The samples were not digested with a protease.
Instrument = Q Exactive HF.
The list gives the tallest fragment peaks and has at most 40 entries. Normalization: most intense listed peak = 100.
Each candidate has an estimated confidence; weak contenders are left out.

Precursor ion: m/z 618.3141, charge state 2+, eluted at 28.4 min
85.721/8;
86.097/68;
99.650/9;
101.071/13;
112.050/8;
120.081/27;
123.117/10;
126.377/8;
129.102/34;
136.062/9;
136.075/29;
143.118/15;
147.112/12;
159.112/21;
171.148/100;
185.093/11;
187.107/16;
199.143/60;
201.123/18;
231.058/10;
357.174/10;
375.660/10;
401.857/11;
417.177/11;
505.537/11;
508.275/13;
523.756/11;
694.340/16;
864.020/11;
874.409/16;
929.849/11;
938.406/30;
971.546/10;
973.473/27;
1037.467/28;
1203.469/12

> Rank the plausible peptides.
{"VVVDEADTM[Oxidation]LK": 0.99}

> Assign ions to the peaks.
86.097 = Imm-L/I, 129.102 = y1-H2O, 147.112 = y1, 171.148 = a2, 199.143 = b2, 508.275 = y4, 694.340 = y6, 874.409 = y8-CH4SO, 938.406 = y8, 973.473 = y9-CH4SO, 1037.467 = y9

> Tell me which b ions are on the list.
b2.